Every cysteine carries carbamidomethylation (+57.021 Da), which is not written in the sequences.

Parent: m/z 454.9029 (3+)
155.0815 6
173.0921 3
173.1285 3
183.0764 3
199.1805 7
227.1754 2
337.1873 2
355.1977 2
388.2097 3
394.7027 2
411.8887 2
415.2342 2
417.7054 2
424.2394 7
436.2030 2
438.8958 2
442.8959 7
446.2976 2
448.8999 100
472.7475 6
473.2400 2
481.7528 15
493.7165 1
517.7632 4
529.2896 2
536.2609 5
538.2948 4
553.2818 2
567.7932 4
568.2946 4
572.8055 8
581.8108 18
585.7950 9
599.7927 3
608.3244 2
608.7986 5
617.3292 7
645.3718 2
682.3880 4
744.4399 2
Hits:
  EASIDILHSIVK and a calcium ion in place of two protons (+37.947 Da), position not fixed by the fragments (prob. 0.90)
From protein: 26S proteasome non-ATPase regulatory subunit 11 (PSMD11, O00231)
Taxon: Homo sapiens
Measured neutral mass: 1361.687 Da
Fragment assignments: 446.2976 y_4; 481.7528 y_8^2; 538.2948 y_9^2; 581.8108 y_10^2; 388.2097 y_10^3; 617.3292 y_11^2; 411.8887 y_11^3; 608.7986 b_11^2; 472.7475 y_8-H2O^2; 473.2400 y_8-NH3^2; 529.2896 y_9-H2O^2; 572.8055 y_10-H2O^2; 608.3244 y_11-H2O^2; 183.0764 b_2-H2O; 493.7165 b_9-H2O^2; 599.7927 b_11-H2O^2; 173.0921 a_2; 448.8999 prec-H2O^3; 199.1805 internal IL-CO; 227.1754 internal IL

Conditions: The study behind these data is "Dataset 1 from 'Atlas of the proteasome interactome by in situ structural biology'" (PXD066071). Species: Homo sapiens. Sample conditions: treatment: in situ SDA crosslinking with UV; fraction: SEC fraction 10. Proteins were cut into peptides with trypsin. Mass spectrometer: Orbitrap Eclipse.